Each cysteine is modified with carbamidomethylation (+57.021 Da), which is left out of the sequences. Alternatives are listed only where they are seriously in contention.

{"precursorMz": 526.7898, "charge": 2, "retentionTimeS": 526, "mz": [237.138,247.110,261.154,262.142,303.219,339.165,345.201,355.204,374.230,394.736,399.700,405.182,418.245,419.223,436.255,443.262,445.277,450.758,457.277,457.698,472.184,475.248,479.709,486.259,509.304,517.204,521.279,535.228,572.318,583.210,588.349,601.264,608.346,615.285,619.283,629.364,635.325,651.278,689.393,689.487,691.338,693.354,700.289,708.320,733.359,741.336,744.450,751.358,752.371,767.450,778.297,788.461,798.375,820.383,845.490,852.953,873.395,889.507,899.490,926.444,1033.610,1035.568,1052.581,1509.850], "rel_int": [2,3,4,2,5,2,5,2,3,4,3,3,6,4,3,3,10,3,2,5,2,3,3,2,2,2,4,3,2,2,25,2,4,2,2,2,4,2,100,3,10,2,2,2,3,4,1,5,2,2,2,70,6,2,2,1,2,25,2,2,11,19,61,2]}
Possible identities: {"YTVTAVDKR": "99%"}
Chemical formula: C46H77N13O15
Precursor error: -1.1 ppm
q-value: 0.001
Taxon: Phytophthora nicotianae
Measured neutral mass: 1051.565 Da
Residues the ladder does not order: A5-V6, K8-R9
Peak annotations: 689.39 (y6), 788.46 (y7), 1052.58 (p), 889.51 (y8), 588.35 (y5), 418.25 (y3), 303.22 (y2), 345.20 (y6 2+), 394.74 (y7 2+), 247.11 (b2-H2O), 436.26 (y8-H2O 2+)

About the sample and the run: Organism: Phytophthora nicotianae. Sample conditions: material: zoospore cell body membrane fraction; time: zoospore stage; medium: V8 liquid medium, then 2% water agar for 7 days, zoospores released in water; extract: membrane-enriched (Mem-PER), SDS-PAGE gel band in-gel tryptic digest. Proteins were proteolysed with trypsin. MS instrument: timsTOF Pro.